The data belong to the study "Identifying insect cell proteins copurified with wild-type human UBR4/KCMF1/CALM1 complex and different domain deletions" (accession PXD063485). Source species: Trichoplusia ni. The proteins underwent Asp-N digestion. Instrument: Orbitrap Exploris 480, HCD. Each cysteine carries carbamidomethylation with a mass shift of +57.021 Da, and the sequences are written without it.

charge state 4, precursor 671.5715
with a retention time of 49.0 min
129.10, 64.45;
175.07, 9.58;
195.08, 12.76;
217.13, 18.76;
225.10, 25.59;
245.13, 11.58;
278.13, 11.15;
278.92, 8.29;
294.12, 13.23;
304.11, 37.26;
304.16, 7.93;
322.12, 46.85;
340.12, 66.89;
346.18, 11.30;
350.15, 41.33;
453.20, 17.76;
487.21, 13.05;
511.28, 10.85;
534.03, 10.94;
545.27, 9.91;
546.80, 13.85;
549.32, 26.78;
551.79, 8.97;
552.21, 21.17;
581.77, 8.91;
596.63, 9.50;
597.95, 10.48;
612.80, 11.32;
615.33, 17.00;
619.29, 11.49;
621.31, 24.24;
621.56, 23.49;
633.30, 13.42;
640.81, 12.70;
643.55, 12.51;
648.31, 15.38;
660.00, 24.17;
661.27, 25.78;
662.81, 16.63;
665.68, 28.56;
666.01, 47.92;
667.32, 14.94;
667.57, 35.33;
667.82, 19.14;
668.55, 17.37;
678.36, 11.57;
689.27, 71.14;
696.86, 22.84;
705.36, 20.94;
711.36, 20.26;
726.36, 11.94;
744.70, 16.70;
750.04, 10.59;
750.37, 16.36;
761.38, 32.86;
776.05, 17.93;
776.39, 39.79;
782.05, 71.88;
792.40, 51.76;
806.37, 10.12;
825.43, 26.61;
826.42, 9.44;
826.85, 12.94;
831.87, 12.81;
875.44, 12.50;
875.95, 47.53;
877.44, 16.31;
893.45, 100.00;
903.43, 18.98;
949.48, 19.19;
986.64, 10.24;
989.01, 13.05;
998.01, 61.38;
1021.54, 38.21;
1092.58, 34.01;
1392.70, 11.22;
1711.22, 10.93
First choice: DSHPDHPFTKEYHAKTNEFNRL
Assignment confidence: 99%
Chemical formula: C119H171N35O37
Mass error: -0.2 ppm
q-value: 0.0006
Taxon: Trichoplusia ni
Identified fragments: {"y4": 549.32, "y5 +E": 678.36, "y6 +N": 792.40, "y7 +T": 893.45, "y8 +K": 1021.54, "y8^2": 511.28, "y9 +A": 1092.58, "y9^2": 546.80, "y10^2 +H": 615.33, "y11 +Y": 1392.70, "y11^2": 696.86, "y12^2 +E": 761.38, "y13^2 +K": 825.43, "y14^2 +T": 875.95, "y15^2 +F": 949.48, "y16^2 +P": 998.01, "y16^3": 665.68, "y17^3 +H": 711.36, "y19^3 +PD": 782.05, "b3 +DSH": 340.12, "b5 +PD": 552.21, "b6 +H": 689.27, "b10^2": 581.77, "b14^2": 831.87, "y7-H2O": 875.44, "y16-H2O^2": 989.01, "b3-H2O": 322.12, "a2": 175.07, "a6": 661.27, "parent-NH3^4": 667.32, "int PF-CO": 217.13, "int SH": 225.10, "int PF": 245.13, "int PFT": 346.18, "int HPD": 350.15, "int HPDH": 487.21, "y16^3 iso1": 666.01, "parent-NH3^4 iso1": 667.57, "parent-NH3^4 iso2": 667.82}